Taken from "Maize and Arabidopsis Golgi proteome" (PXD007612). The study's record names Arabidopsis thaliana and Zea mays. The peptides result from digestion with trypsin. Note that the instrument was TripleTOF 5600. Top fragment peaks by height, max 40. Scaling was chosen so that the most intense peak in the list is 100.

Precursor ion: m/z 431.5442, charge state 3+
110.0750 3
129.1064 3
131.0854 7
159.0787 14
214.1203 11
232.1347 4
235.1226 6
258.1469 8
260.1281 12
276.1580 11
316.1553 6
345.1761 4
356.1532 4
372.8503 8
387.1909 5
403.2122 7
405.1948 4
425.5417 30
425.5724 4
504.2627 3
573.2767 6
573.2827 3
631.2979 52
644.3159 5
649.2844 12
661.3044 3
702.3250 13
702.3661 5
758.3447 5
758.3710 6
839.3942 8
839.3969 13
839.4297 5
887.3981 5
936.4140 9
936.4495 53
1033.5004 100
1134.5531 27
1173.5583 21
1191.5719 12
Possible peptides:
- TGTPPHAPEEEK (confidence 0.99)
Modifications: none; Explained intensity: 79%; Backbone bonds with an ion: 8 of 11; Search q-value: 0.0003; Neutral mass: 1291.611 Da; Residues the ladder does not order: H6-A7, P8-E9, E11-K12
Matched peaks: 129.1064 [y1-18]; 131.0854 [a2]; 159.0787 [b2]; 232.1347 [a3]; 235.1226 [internal-PH]; 258.1469 [y2-18]; 260.1281 [b3]; 276.1580 [y2]; 316.1553 [y5^2+]; 345.1761 [y9^3+]; 356.1532 [internal-PEE]; 387.1909 [y3-18]; 403.2122 [internal-PPHA]; 405.1948 [y3]; 425.5417 [p-18^3+]; 573.2767 [b6-18]; 631.2979 [y5]; 644.3159 [b7-18]; 661.3044 [internal-PHAPEE]; 839.3942 [y7]; 936.4495 [y8]; 1033.5004 [y9]; 1134.5531 [y10]; 1173.5583 [y11-18]; 1191.5719 [y11]